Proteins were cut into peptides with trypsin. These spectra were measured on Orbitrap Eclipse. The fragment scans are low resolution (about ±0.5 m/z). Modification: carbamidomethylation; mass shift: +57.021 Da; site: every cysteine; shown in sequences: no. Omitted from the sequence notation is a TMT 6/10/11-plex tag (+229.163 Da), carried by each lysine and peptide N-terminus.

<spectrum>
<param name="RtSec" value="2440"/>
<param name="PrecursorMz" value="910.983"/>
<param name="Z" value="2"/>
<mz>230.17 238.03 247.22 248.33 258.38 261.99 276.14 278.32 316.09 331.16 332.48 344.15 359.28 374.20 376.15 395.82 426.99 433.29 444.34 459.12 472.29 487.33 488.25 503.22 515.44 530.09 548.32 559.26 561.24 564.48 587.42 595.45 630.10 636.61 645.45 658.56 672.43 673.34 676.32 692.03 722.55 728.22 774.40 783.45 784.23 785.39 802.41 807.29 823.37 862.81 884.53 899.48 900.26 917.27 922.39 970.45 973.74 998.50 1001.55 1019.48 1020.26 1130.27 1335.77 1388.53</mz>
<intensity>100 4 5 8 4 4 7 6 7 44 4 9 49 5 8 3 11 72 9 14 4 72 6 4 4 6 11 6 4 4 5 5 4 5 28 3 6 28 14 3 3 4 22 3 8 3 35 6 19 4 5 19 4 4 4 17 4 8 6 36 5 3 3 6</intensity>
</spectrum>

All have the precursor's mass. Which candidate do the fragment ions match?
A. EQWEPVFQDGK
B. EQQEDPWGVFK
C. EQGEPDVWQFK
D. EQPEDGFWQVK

Which one? A, EQWEPVFQDGK. Matching the b and y ions to the spectrum gives 14 for A, 4 for B, 4 for C and 3 for D.

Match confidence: 99%
Marked peaks: 376.15 is y1, 433.29 is y2, 548.32 is y3, 676.32 is y4, 823.37 is y5, 1019.48 is y7, 359.28 is b1, 487.33 is b2, 673.34 is b3, 802.41 is b4, 899.48 is b5, 998.50 is b6, 1388.53 is b9, 1001.55 is y7-H2O, 784.23 is b4-H2O, 331.16 is a1, 459.12 is a2, 645.45 is a3, 774.40 is a4, 970.45 is a6, 488.25 is b2+i